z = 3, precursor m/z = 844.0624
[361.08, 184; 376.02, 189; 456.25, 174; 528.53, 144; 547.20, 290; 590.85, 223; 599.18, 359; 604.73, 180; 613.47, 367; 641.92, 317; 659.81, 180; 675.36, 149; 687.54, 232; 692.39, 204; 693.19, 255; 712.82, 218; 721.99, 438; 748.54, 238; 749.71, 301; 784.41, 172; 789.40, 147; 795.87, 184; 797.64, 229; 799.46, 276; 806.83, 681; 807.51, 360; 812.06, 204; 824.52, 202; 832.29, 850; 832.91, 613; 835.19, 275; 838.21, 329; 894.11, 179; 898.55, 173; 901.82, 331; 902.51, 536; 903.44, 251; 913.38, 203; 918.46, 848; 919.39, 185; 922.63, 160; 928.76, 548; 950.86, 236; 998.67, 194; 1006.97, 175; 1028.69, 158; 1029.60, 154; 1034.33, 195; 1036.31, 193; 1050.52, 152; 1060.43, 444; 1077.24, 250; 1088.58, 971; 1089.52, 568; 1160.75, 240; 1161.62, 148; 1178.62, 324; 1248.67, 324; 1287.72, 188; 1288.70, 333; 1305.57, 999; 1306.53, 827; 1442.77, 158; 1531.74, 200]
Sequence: [+229.1629]-FYFTNWHGTNDNEQSVWR, probability 99%
Molecular formula: C113[13C]4H157N30[15N]O33; Matched intensity: 54%; Backbone bonds with an ion: 13 of 17; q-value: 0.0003; Protein match: Tyrosine-protein kinase JAK1 (JAK1, P23458); Position in protein: 111-128; Taxon: Homo sapiens; Precursor neutral mass: 2529.165 Da
Ions assigned: 361.08 [y2], 547.20 [y4], 675.36 [y5], 918.46 [y7], 1248.67 [y10], 1305.57 [y11], 1442.77 [y12], 721.99 [y12^2], 922.63 [y15^2], 687.54 [b3], 902.51 [b5], 1088.58 [b6], 613.47 [b7^2], 641.92 [b8^2], 692.39 [b9^2], 749.71 [b10^2], 806.83 [b11^2], 928.76 [b13^2], 1036.31 [b15^2], 1178.62 [b17^2], 913.38 [y15-H2O^2], 712.82 [y12-H2O^2 or y17-H2O^3], 838.21 [precursor-H2O^3], 903.44 [b5 isotope], 919.39 [y7 isotope], 1089.52 [b6 isotope], 1306.53 [y11 isotope]

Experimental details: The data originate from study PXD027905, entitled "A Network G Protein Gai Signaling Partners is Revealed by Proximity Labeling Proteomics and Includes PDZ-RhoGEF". Sample species: Homo sapiens. The digest was prepared with trypsin. Fragmentation: CID; instrument: Orbitrap Fusion. The fragment scans are low resolution (about ±0.5 m/z).